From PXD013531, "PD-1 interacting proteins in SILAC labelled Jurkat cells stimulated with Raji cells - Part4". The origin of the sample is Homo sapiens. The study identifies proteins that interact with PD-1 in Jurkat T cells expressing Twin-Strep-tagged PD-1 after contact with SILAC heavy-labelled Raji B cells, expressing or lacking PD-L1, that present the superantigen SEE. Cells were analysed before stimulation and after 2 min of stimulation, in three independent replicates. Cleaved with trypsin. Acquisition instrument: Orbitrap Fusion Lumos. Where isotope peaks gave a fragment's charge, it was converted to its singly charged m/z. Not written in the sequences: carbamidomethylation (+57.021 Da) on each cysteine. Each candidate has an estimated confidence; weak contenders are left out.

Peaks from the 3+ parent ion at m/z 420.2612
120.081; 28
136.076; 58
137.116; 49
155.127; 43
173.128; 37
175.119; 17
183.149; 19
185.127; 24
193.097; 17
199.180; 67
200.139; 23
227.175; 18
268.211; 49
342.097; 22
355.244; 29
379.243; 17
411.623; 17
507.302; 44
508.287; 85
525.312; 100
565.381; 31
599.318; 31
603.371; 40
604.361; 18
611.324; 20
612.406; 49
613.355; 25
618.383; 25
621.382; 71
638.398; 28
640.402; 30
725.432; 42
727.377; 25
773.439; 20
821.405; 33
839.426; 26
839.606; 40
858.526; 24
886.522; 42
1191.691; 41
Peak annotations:
- y1-H2O, 137.116
- y1, 155.127
- y2, 268.211
- y3-H2O, 379.243
- y4-H2O, 507.302
- y4-NH3, 508.287
- y4, 525.312
- b6-H2O, 603.371
- b6-NH3, 604.361
- b6, 621.382
- y5, 638.398
- y6, 725.432
Peptide matches:
1. K(+8.01)LGINSLQELK(+8.01) (confident)
Molecular formula: C43[13C]12H99N11[15N]4O17
Calculated mass: 1257.7627 Da
Backbone bonds with an ion: 5 of 10
Neutral mass: 1257.762 Da